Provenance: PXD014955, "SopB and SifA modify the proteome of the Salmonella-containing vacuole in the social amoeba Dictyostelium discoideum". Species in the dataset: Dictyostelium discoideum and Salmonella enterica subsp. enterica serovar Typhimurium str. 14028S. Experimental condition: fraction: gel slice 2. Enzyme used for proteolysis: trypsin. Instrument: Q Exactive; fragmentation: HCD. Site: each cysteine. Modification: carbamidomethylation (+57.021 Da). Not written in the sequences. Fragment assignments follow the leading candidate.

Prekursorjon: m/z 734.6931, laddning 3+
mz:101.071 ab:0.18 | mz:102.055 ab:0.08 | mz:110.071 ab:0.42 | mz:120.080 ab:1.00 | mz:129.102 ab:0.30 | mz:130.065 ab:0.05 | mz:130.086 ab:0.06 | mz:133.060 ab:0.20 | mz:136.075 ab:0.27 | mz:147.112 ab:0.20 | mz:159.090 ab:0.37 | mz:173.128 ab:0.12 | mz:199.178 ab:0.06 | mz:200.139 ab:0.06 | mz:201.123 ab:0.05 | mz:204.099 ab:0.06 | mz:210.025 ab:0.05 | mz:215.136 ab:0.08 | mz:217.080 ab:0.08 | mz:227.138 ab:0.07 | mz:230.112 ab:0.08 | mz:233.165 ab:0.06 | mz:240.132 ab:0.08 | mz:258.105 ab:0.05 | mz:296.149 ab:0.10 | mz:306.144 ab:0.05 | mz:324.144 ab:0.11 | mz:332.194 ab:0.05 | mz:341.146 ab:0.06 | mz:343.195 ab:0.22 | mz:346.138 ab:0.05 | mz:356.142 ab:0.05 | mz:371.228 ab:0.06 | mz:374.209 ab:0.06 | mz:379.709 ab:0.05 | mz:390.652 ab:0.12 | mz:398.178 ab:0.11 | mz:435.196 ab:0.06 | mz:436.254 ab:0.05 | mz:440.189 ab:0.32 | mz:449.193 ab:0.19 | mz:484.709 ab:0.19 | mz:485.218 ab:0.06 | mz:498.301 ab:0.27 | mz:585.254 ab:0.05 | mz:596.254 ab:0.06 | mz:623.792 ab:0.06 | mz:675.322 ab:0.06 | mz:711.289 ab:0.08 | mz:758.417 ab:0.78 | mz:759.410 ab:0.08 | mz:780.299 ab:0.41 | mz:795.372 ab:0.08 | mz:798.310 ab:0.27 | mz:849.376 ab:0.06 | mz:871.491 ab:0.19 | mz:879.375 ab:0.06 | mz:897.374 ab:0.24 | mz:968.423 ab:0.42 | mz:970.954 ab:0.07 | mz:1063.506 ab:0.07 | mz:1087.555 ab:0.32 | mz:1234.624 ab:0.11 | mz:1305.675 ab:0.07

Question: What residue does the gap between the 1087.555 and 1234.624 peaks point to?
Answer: Spacing 147.069 -> phenylalanine (F), residue mass 147.068.

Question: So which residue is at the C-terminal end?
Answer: Lysine, written K.

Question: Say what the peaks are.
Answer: {"147.11": "y1", "498.30": "y4", "758.42": "y6", "379.71": "y6 2+", "871.49": "y7", "436.25": "y7 2+", "1087.56": "y9", "1234.62": "y10", "1305.68": "y11", "324.14": "b2", "596.25": "b5", "711.29": "b6", "356.14": "b6 2+", "798.31": "b7", "897.37": "b8", "449.19": "b8 2+", "968.42": "b9", "484.71": "b9 2+", "129.10": "y1-H2O", "130.09": "y1-NH3", "780.30": "b7-H2O", "390.65": "b7-H2O 2+", "879.38": "b8-H2O", "440.19": "b8-H2O 2+", "296.15": "a2", "215.14": "int(LT)", "217.08": "int(SE)", "306.14": "int(AFS)", "398.18": "int(PYH)", "101.07": "Q immonium", "102.06": "E immonium", "110.07": "H immonium", "120.08": "F immonium", "136.08": "Y immonium", "159.09": "W immonium"}

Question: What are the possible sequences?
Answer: HWSGQDSVAFSELPYHLTK (almost certain)

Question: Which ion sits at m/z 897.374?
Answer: Ion: b8. m/z: 897.374. Corresponds to the first 8 residues (HWSGQDSV), charge 1+.

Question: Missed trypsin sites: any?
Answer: None were missed.